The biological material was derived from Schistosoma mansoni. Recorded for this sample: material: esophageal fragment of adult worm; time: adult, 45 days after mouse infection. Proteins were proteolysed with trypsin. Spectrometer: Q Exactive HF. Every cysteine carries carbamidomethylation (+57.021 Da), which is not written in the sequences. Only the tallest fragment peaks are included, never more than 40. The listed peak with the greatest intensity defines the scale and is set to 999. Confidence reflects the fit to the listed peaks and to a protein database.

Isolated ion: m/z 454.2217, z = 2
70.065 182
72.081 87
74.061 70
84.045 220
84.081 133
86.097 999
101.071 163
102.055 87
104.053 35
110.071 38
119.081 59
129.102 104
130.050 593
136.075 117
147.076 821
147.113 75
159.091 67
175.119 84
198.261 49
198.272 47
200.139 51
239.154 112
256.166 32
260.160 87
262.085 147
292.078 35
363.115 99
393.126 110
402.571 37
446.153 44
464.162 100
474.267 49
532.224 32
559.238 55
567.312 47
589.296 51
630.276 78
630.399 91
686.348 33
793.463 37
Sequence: TCMALALQ (99%)
Modified residues: only the fixed ones | Theoretical neutral mass: 906.4303 Da | Intensity explained: 69% | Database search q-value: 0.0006 | Neutral mass: 906.429 Da | Order not shown by the fragments: T1-C2, L5-A6
Annotation:
74.06 a1
84.05 imm Q-NH3
86.10 imm L/I
101.07 imm Q
104.05 imm M
130.05 y1-NH3
147.08 y1
256.17 int. ALA
260.16 y2
262.09 b2
292.08 int. CM
363.12 int. CMA
393.13 b3
446.15 b4-H2O
464.16 b4
559.24 b5-H2O
630.28 b6-H2O